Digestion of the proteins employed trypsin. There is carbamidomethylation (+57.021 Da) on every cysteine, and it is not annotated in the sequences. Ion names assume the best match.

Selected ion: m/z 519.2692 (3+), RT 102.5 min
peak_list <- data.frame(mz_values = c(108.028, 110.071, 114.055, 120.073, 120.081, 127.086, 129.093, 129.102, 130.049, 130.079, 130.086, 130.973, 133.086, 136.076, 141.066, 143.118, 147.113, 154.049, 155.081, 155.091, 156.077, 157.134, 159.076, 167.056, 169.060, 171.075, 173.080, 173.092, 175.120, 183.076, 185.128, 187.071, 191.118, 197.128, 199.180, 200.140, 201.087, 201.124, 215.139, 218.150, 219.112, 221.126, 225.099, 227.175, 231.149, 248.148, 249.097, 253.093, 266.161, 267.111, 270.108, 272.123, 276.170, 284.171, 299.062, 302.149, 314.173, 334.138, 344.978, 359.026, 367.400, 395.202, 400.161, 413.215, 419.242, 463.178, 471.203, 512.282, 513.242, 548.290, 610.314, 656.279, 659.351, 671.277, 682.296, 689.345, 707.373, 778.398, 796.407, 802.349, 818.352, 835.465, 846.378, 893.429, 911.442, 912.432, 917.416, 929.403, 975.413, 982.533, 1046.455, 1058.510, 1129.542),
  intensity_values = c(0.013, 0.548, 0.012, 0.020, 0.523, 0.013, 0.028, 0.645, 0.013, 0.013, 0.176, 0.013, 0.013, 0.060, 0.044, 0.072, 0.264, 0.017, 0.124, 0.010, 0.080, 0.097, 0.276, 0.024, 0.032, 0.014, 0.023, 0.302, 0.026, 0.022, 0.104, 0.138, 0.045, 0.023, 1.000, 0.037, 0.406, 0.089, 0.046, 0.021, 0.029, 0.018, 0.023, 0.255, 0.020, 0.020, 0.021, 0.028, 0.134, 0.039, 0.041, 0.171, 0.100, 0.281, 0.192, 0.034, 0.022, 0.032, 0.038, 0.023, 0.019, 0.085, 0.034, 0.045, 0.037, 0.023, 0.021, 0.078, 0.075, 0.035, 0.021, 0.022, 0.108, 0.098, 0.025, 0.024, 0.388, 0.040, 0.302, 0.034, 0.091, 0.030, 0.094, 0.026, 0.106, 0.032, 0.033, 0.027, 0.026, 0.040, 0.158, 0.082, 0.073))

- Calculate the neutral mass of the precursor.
  Evaluating 3 × (m/z − 1.00728) gives 1554.786 Da.

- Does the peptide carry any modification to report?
  No modification to report.

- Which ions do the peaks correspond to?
  110.071 Imm-H, 120.081 Imm-F, 129.102 y(1)-H2O, 130.086 y(1)-NH3, 147.113 y(1), 157.134 int(LA-CO), 173.092 int(AE-CO), 183.076 int(AE-H2O), 185.128 int(LA), 191.118 int(AF-CO), 199.180 a(2), 201.087 int(AE), 219.112 int(AF), 225.099 int(DH-CO), 227.175 b(2), 249.097 int(EH-H2O), 253.093 int(DH), 266.161 y(2)-H2O, 267.111 int(EH), 272.123 int(AEA), 284.171 y(2), 314.173 int(LAE), 334.138 int(AFD), 395.202 y(3)-H2O, 400.161 int(FDH), 413.215 y(3), 512.282 y(4), 513.242 int(HFVE), 659.351 y(5), 778.398 y(6)-H2O, 796.407 y(6), 893.429 y(7)-H2O, 911.442 y(7), 1058.510 y(8), 1129.542 y(9)

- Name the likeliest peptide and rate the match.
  {"LLAEAFDHFVEHK": "99%"}

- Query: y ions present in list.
  y1, y2, y3, y4, y5, y6, y7, y8 and y9.

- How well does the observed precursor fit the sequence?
  Error +1.7 ppm vs. calculated m/z 519.2683.

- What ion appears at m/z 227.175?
  It is b(2) at m/z 227.175: the first 2 residues (LL), charge 1+.

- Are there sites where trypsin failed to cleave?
  Missed sites: 0.